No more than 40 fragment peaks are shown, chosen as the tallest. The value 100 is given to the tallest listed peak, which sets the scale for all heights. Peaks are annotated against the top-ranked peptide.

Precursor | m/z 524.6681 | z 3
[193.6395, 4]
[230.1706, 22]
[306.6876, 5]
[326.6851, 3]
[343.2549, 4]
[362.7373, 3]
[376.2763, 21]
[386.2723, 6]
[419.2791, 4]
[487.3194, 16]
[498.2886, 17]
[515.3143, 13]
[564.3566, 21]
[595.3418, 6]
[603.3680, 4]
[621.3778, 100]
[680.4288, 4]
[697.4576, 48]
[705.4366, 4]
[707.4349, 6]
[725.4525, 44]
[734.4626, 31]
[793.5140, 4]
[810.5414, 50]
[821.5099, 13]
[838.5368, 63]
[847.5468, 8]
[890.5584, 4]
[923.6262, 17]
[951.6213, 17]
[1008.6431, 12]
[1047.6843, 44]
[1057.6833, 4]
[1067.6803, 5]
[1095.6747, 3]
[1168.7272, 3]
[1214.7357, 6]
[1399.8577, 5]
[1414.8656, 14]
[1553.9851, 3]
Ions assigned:
ion	m/z
y1	376.2763
y3	564.3566
y4	621.3778
y5	734.4626
y6	847.5468
y8	1057.6833
b1	386.2723
b1++	193.6395
b2	515.3143
b3++	306.6876
b4	725.4525
b5	838.5368
b6	951.6213
b7	1008.6431
b8	1095.6747
y4-H2O	603.3680
y9-H2O	1168.7272
b2-NH3	498.2886
b3-NH3	595.3418
b4-H2O	707.4349
b5-NH3	821.5099
a2	487.3194
a4	697.4576
a5	810.5414
a6	923.6262
a8	1067.6803
whole tag	230.1706
Proposed peptides: {"(tmt)-REPLLIGSTK(tmt)": 0.99}
Molecular formula: C65[13C]8H128N16[15N]2O19; Monoisotopic mass: 1570.9812 Da; Precursor error: +0.8 ppm; Intensity explained: 84%; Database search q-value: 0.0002; Neutral mass: 1570.982 Da; Order not fixed by the main ion series: none

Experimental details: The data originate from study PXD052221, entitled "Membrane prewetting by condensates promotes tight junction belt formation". Sample: Canis lupus familiaris. Sample details: strain: MDCK-II. enzyme=trypsin. The instrument used was Orbitrap Fusion Lumos.